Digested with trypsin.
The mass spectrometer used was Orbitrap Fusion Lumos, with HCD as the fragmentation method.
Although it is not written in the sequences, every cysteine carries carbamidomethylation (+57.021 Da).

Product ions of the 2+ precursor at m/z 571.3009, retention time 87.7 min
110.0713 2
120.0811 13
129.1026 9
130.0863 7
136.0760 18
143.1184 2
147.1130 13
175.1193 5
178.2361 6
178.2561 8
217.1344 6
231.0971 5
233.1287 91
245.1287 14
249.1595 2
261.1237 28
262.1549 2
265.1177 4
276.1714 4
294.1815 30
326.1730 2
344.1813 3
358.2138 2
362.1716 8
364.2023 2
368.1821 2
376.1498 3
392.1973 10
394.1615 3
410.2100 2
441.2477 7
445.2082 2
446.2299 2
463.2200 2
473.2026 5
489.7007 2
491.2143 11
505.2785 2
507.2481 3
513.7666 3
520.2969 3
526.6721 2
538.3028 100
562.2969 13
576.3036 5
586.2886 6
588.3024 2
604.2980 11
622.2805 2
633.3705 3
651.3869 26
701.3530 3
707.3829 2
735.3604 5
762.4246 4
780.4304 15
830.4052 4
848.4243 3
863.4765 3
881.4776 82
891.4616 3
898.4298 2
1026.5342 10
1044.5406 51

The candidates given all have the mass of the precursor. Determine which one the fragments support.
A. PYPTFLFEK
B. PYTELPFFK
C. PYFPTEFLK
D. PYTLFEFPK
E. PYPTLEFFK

B fits best. Count of matched b and y ions: 5 for A, 14 for B, 5 for C, 8 for D and 8 for E.

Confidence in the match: very strong, 99%
Fragment ions: y4 538.3028 | a2 233.1287 | y7 881.4776 | y8 1044.5406 | y2 294.1815 | b2 261.1237 | y5 651.3869 | Y immonium 136.0760 | y6 780.4304 | internal-PF 245.1287 | y1 147.1130 | prec-H2O++ 562.2969 | F immonium 120.0811 | b5 604.2980 | b4 491.2143 | internal-PFF 392.1973 | y8-H2O 1026.5342 | y1-H2O 129.1026 | b3 362.1716 | y1-NH3 130.0863 | y3 441.2477 | b5-H2O 586.2886 | internal-PF-CO 217.1344 | b4-H2O 473.2026 | internal-TE 231.0971 | a5 576.3036 | internal-YT 265.1177 | y2-H2O 276.1714 | y6-H2O 762.4246 | b7-H2O 830.4052 | y8-H2O++ 513.7666 | internal-TEL 344.1813 | internal-YTE-H2O 376.1498 | b7 848.4243 | internal-YTEL 507.2481 | b6 701.3530 | internal-YTE 394.1615 | internal-LPF 358.2138 | a4 463.2200 | internal-TEL-H2O 326.1730 | internal-LPFF 505.2785